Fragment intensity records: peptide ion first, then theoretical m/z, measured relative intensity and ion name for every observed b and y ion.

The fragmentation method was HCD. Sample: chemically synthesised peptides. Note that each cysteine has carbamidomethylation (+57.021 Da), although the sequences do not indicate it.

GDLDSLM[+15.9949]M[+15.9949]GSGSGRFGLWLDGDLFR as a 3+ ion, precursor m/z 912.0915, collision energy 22
ion 173.056: 64 <b2>
ion 175.119: 93 <y1>
ion 286.140: 211 <b3>
ion 322.187: 34 <y2>
ion 401.167: 353 <b4>
ion 435.271: 141 <y3>
ion 488.199: 245 <b5>
ion 511.259: 71 <y8^2>
ion 601.283: 310 <b6>
ion 607.320: 305 <y5>
ion 669.846: 41 <y11^2>
ion 698.795: 148 <b14^2>
ion 722.347: 489 <y6>
ion 747.896: 104 <y12^2>
ion 772.329: 147 <b15^2>
ion 776.407: 452 <y13^2>
ion 800.840: 140 <b16^2>
ion 819.923: 194 <y14^2>
ion 835.431: 517 <y7>
ion 848.434: 616 <y15^2>
ion 857.382: 487 <b17^2>
ion 891.950: 274 <y16^2>
ion 895.354: 180 <b8>
ion 920.460: 932 <y17^2>
ion 950.422: 320 <b18^2>
ion 952.375: 55 <b9>
ion 993.978: 772 <y18^2>
ion 1006.964: 150 <b19^2>
ion 1021.510: 457 <y8>
ion 1039.407: 93 <b10>
ion 1064.477: 109 <b20^2>
ion 1067.496: 999 <y19^2>
ion 1124.038: 280 <y20^2>
ion 1134.594: 67 <y9>
ion 1150.502: 45 <b22^2>
ion 1167.554: 565 <y21^2>
ion 1183.461: 49 <b12>
ion 1191.616: 112 <y10>
ion 1225.067: 410 <y22^2>
ion 1281.609: 71 <y23^2>
ion 1338.684: 80 <y11>

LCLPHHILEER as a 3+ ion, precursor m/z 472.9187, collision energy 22
ion 175.119: 36 <y1>
ion 274.122: 414 <b2>
ion 304.162: 60 <y2>
ion 330.190: 12 <y5^2>
ion 379.692: 59 <b6^2>
ion 387.206: 82 <b3>
ion 398.719: 139 <y6^2>
ion 433.204: 27 <y3>
ion 436.234: 53 <b7^2>
ion 467.249: 470 <y7^2>
ion 492.776: 15 <b8^2>
ion 515.775: 804 <y8^2>
ion 546.288: 126 <y4>
ion 557.297: 28 <b9^2>
ion 572.317: 999 <y9^2>
ion 621.318: 43 <b5>
ion 621.819: 18 <b10^2>
ion 652.332: 817 <y10^2>
ion 659.372: 98 <y5>
ion 796.431: 66 <y6>
ion 933.490: 14 <y7>
ion 1030.543: 15 <y8>

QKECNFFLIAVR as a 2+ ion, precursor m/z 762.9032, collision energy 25
ion 175.119: 215 <y1>
ion 257.161: 103 <b2>
ion 274.187: 141 <y2>
ion 345.224: 596 <y3>
ion 386.203: 227 <b3>
ion 458.309: 223 <y4>
ion 571.393: 226 <y5>
ion 626.313: 39 <b10^2>
ion 698.874: 353 <y11^2>
ion 718.461: 336 <y6>
ion 865.529: 271 <y7>
ion 979.572: 267 <y8>
ion 1067.498: 61 <b8>
ion 1139.603: 398 <y9>
ion 1180.582: 134 <b9>
ion 1268.646: 999 <y10>
ion 1350.688: 37 <b11>

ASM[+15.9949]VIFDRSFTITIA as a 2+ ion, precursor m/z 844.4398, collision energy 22
ion 203.139: 200 <y2>
ion 304.187: 328 <y3>
ion 306.112: 68 <b3>
ion 405.180: 199 <b4>
ion 417.271: 67 <y4>
ion 518.264: 150 <b5>
ion 636.308: 268 <b11^2>
ion 692.850: 167 <b12^2>
ion 743.374: 999 <b13^2>
ion 799.916: 144 <b14^2>
ion 1271.609: 207 <b11>
ion 1283.699: 72 <y11>
ion 1384.693: 353 <b12>
ion 1485.741: 175 <b13>

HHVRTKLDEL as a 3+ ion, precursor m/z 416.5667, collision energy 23
ion 132.102: 445 <y1>
ion 261.145: 39 <y2>
ion 275.125: 105 <b2>
ion 374.194: 28 <b3>
ion 380.222: 38 <b6^2>
ion 436.764: 89 <b7^2>
ion 487.287: 117 <y8^2>
ion 494.278: 579 <b8^2>
ion 555.817: 440 <y9^2>
ion 558.799: 999 <b9^2>

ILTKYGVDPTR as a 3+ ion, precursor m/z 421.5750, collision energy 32
ion 175.119: 219 <y1>
ion 187.113: 83 <y3^2>
ion 227.175: 61 <b2>
ion 244.627: 7 <y4^2>
ion 276.167: 42 <y2>
ion 373.219: 999 <y3>
ion 404.203: 5 <y7^2>
ion 468.251: 123 <y8^2>
ion 488.246: 88 <y4>
ion 518.775: 60 <y9^2>
ion 544.803: 31 <b10^2>
ion 575.317: 50 <y10^2>
ion 587.315: 44 <y5>
ion 644.336: 419 <y6>
ion 775.471: 7 <b7>
ion 807.400: 621 <y7>
ion 935.495: 44 <y8>
ion 1036.542: 11 <y9>

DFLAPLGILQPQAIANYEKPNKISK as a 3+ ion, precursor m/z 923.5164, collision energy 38
ion 147.113: 28 <y1>
ion 234.145: 96 <y2>
ion 263.103: 999 <b2>
ion 295.187: 12 <y5^2>
ion 347.229: 42 <y3>
ion 376.187: 333 <b3>
ion 447.224: 36 <b4>
ion 475.324: 38 <y4>
ion 589.367: 19 <y5>
ion 610.835: 10 <y10^2>
ion 686.420: 319 <y6>
ion 738.414: 15 <y13^2>
ion 814.515: 103 <y7>
ion 827.466: 8 <b8>
ion 850.970: 57 <y15^2>
ion 943.557: 33 <y8>
ion 1106.620: 42 <y9>
ion 1161.663: 12 <y21^2>
ion 1220.663: 38 <y10>
ion 1291.700: 85 <y11>
ion 1293.720: 20 <b12>
ion 1404.785: 38 <y12>
ion 1475.822: 38 <y13>
ion 1477.841: 8 <b14>
ion 1700.933: 98 <y15>

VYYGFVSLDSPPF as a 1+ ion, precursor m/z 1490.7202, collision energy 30
ion 166.086: 6 <y1>
ion 263.139: 420 <y2>
ion 360.192: 999 <y3>
ion 426.202: 22 <b3>
ion 447.224: 45 <y4>
ion 483.224: 75 <b4>
ion 630.292: 180 <b5>
ion 729.361: 69 <b6>
ion 816.393: 25 <b7>
ion 929.477: 8 <b8>
ion 1044.504: 17 <b9>

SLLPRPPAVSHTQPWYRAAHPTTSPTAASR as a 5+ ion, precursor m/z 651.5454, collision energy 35
ion 175.119: 220 <y1>
ion 201.123: 736 <b2>
ion 262.151: 58 <y2>
ion 301.666: 200 <y6^2>
ion 314.207: 84 <b3>
ion 333.188: 101 <y3>
ion 404.225: 273 <y4>
ion 494.757: 65 <y10^2>
ion 505.273: 403 <y5>
ion 567.361: 66 <b5>
ion 578.335: 37 <b11^2>
ion 602.326: 999 <y6>
ion 628.859: 88 <b12^2>
ion 686.706: 32 <b18^3>
ion 689.358: 565 <y7>
ion 692.888: 54 <b13^2>
ion 700.352: 27 <y19^3>
ion 710.385: 67 <b19^3>
ion 712.374: 70 <y14^2>
ion 741.415: 89 <b14^2>
ion 756.071: 79 <b20^3>
ion 790.405: 707 <y8>
ion 793.905: 30 <y15^2>
ion 832.504: 111 <b8>
ion 886.945: 62 <y16^2>
ion 891.453: 294 <y9>
ion 931.572: 109 <b9>
ion 935.471: 450 <y17^2>
ion 988.506: 229 <y10>
ion 994.037: 33 <b17^2>
ion 999.501: 85 <y18^2>
ion 1018.604: 166 <b10>
ion 1029.555: 56 <b18^2>
ion 1050.025: 119 <y19^2>
ion 1065.074: 96 <b19^2>
ion 1125.565: 48 <y11>
ion 1133.603: 54 <b20^2>
ion 1267.639: 38 <y13>

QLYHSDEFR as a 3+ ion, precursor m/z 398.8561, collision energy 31
ion 175.119: 218 <y1>
ion 271.640: 11 <b4^2>
ion 322.187: 574 <y2>
ion 327.148: 7 <y5^2>
ion 395.678: 651 <y6^2>
ion 451.230: 394 <y3>
ion 477.209: 199 <y7^2>
ion 533.751: 10 <y8^2>
ion 566.257: 271 <y4>
ion 653.289: 999 <y5>
ion 790.348: 132 <y6>
ion 953.411: 13 <y7>